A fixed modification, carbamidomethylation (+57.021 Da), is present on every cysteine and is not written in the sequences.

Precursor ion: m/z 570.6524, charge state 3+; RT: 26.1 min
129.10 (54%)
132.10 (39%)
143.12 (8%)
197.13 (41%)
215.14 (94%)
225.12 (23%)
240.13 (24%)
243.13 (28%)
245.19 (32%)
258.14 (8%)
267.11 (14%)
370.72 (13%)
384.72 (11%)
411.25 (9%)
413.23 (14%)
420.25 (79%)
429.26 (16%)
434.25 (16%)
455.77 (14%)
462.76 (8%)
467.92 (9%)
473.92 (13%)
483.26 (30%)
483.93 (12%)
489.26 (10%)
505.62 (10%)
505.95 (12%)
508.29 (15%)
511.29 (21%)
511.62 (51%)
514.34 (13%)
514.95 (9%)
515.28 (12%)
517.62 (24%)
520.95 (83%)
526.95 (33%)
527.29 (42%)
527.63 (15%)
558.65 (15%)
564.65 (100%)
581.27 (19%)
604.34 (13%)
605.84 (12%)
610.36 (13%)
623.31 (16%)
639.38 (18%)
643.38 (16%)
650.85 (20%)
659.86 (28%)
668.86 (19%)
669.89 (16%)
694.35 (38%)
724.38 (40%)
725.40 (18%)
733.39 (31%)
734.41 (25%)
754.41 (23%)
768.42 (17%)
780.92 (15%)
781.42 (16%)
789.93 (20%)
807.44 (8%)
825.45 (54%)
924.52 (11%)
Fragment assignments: y(1) = 132.10, y(2) = 245.19, y(4) = 511.29, y(5) = 639.38, y(6) = 754.41, y(7) = 825.45, y(7)^2+ = 413.23, y(8) = 924.52, y(8)^2+ = 462.76, y(11)^2+ = 605.84, y(12)^2+ = 669.89, y(13)^2+ = 734.41, b(2) = 243.13, b(12)^2+ = 668.86, b(13)^2+ = 733.39, b(14)^2+ = 789.93, y(7)-18 = 807.44, y(13)-18^2+ = 725.40, b(2)-18 = 225.12, b(5)-18 = 610.36, b(7)-18 = 768.42, b(7)-18^2+ = 384.72, b(8)-18^2+ = 434.25, b(10)-18^2+ = 527.29, b(12)-18^2+ = 659.86, b(13)-18^2+ = 724.38, b(14)-18^2+ = 780.92, a(2) = 215.14, prec-18^3+ = 564.65, EK-18 internal = 240.13, EK internal = 258.14, HE internal = 267.11, KHEL internal = 508.29, b(14)-18^2+ M+1 = 781.42
Possible sequences:
* ELEKKSAVADKHELL	0.99
Modified residues: none
Mass error: -0.3 ppm
Order taken from the database: E1-L2, K5-A7

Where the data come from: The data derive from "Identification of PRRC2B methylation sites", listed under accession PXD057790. The sample was sourced from Homo sapiens. Recorded for this sample: strain: HEK 293T; extract: chymotrypsin digest. The protease used was chymotrypsin. The peptide ions were fragmented by HCD; the mass spectrometer was Q Exactive.